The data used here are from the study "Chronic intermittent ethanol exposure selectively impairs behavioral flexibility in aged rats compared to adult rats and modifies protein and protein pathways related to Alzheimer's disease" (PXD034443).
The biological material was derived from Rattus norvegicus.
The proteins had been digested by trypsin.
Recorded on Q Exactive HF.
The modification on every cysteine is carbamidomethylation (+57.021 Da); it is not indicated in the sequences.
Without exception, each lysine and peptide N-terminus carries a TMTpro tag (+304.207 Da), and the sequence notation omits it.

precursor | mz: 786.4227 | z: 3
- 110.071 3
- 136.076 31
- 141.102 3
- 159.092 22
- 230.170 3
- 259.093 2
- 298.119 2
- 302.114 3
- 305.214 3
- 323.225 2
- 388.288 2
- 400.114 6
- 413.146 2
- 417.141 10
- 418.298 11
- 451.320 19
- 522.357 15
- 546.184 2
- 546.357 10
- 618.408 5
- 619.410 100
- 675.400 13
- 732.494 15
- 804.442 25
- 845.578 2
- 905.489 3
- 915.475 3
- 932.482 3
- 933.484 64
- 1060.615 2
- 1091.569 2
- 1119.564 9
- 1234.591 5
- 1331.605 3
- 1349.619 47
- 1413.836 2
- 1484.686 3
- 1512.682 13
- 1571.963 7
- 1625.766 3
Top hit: IQEEEWDDYIIPAK 0.99
Bonds covered: 13 of 13
Precursor neutral mass: 2356.246 Da
Interpreted peaks:
- 136.08: immonium Y
- 159.09: immonium W
- 259.09: EE internal
- 302.11: WD internal
- 305.21: cleaved tag
- 417.14: WDD internal
- 418.30: b1+
- 451.32: y1+
- 522.36: y2+
- 546.18: EWDD internal
- 546.36: b2+
- 619.41: y3+
- 675.40: b3+
- 732.49: y4+
- 804.44: b4+
- 845.58: y5+
- 905.49: a5+
- 915.48: b5-H2O+
- 933.48: b5+
- 1091.57: a6+
- 1119.56: b6+
- 1234.59: b7+
- 1331.61: b8-H2O+
- 1349.62: b8+
- 1484.69: a9+
- 1512.68: b9+
- 1625.77: b10+